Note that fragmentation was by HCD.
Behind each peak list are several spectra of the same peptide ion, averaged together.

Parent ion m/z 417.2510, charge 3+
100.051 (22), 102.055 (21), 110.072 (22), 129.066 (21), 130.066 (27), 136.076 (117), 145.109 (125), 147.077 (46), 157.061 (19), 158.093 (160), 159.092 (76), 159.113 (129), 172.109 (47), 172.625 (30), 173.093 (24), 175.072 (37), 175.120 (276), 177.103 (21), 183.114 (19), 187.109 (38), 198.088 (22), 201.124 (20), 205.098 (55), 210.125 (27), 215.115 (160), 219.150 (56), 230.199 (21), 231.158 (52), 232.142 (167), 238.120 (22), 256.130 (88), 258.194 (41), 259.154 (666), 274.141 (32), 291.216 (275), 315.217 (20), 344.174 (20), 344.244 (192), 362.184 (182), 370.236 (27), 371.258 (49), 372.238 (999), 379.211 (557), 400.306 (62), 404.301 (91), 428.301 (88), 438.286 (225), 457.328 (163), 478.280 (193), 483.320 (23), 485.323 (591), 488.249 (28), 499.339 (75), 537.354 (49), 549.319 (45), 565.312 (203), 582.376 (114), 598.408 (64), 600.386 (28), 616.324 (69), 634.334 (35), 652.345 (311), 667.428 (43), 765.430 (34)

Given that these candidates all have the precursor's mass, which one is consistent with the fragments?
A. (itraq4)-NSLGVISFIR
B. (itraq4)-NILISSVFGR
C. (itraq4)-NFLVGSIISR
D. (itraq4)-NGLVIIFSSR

B, that is, (itraq4)-NILISSVFGR. b and y ions with a match: 2 for A, 11 for B, 2 for C and 2 for D.

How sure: 99%
Peak annotations: 145.11 [tag ion]; 147.08 [int. SS-CO]; 157.06 [int. SS-H2O]; 158.09 [y1-NH3+]; 159.11 [int. SV-CO]; 175.07 [int. SS]; 175.12 [y1+]; 177.10 [int. FG-CO]; 183.11 [int. IS-H2O]; 187.11 [int. SV]; 201.12 [int. IS]; 205.10 [int. FG]; 215.12 [y2-NH3+]; 231.16 [a1+]; 232.14 [y2+]; 256.13 [int. SSV-H2O]; 259.15 [b1+]; 274.14 [int. SSV]; 344.24 [a2+]; 362.18 [y3-NH3+]; 372.24 [b2+]; 379.21 [y3+]; 457.33 [a3+]; 478.28 [y4+]; 485.32 [b3+]; 565.31 [y5+]; 598.41 [b4+]; 634.33 [y6-H2O+]; 652.35 [y6+]; 667.43 [b5-H2O+]; 765.43 [y7+]